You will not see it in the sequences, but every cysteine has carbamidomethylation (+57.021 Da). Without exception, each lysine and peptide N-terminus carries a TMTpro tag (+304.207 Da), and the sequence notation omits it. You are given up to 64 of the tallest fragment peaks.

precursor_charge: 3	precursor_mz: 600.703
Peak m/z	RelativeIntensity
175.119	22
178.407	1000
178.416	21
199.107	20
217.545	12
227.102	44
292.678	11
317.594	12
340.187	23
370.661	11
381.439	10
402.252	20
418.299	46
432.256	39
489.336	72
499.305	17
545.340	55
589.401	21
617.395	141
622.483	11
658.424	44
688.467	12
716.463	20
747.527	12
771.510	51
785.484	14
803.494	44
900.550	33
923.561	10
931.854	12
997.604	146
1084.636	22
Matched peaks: y1 = 175.119, int(PEL) = 340.187, b1 = 418.299, y4 = 432.256, b2 = 489.336, y9++ = 499.305, y5 = 545.340, a3 = 589.401, b3 = 617.395, y6 = 658.424, a4 = 688.467, b4 = 716.463, y7 = 771.510, b5-H2O = 785.484, b5 = 803.494, b6 = 900.550, y9 = 997.604, y10 = 1084.636
Ranking:
1) LAQVSPELLLASVR, 99%
Mods: only the fixed ones
Elemental formula: C75[13C]7H143N19[15N]2O23
Calculated mass: 1799.0841 Da
Intensity explained: 41%
Bonds covered: 11 of 13
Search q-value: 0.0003
Taxon: Homo sapiens
Residues whose order the peaks leave open: A11-V13

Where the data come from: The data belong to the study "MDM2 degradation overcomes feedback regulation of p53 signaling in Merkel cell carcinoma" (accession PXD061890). The specimen is from Homo sapiens. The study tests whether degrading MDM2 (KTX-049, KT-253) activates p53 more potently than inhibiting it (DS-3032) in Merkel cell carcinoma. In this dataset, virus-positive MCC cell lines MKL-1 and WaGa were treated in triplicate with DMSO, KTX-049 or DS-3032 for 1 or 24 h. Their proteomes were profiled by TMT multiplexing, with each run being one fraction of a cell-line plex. Digestion: trypsin. Fragmentation was carried out by HCD, with Orbitrap Fusion Lumos as the instrument.